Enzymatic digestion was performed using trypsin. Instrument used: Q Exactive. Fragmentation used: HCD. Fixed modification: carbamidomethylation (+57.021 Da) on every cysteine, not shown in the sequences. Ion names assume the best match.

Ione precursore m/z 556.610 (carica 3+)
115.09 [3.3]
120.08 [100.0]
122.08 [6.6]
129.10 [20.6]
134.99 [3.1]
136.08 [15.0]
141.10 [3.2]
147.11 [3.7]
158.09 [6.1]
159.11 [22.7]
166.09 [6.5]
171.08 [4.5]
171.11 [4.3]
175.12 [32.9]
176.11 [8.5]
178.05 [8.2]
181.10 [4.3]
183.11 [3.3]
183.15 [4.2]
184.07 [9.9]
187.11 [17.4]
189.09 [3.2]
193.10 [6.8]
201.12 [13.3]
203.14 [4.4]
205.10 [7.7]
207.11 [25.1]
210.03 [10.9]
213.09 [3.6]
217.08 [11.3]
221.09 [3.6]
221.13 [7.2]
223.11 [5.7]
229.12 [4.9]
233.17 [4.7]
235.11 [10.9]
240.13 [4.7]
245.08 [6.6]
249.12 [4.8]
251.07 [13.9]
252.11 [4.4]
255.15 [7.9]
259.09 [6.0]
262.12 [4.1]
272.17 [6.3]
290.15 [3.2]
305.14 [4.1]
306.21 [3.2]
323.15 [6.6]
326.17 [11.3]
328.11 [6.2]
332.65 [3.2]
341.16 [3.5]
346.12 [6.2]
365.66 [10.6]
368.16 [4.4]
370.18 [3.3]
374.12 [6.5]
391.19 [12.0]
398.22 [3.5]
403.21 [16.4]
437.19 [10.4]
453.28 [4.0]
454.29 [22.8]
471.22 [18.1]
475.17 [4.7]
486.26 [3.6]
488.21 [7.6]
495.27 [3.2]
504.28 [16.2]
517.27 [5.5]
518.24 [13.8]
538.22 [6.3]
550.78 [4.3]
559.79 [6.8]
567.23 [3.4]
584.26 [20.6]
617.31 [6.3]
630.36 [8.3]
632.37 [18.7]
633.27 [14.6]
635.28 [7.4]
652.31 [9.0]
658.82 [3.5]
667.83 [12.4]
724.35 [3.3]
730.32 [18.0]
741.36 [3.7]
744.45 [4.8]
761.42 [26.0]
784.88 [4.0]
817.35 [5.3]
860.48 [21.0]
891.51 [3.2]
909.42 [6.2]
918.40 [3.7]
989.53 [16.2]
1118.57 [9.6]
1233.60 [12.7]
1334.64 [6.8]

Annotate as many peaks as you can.
175.12 y1 +R
290.15 y2 +D
391.19 y3 +T
504.28 y4 +L
632.37 y5 +K
761.42 y6 +E
860.48 y7 +V
989.53 y8 +E
495.27 y8²⁺
1118.57 y9 +E
559.79 y9²⁺
1233.60 y10 +N[+0.9840]
617.31 y10²⁺
1334.64 y11 +T
667.83 y11²⁺
741.36 y12²⁺ +F
784.88 y13²⁺ +S
187.11 b2 +VS
158.09 y1-NH3
486.26 y4-H2O
550.78 y9-H2O²⁺
658.82 y11-H2O²⁺
159.11 a2
328.11 internal-TN[+0.9840]E-H2O
346.12 internal-TN[+0.9840]E
374.12 internal-N[+0.9840]EE
475.17 internal-TN[+0.9840]EE
120.08 immonium F

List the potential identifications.
VSFTN[+0.9840]EEVEKLTDR
Estimated confidence: 0.99

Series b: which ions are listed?
b2.

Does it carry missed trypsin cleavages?
The sequence shows 1: after K10.

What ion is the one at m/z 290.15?
Ion y2 is the peak at m/z 290.15: the last 2 residues (DR), charge 1+.

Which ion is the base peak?
m/z 120.08 is immonium F: the immonium ion of phenylalanine.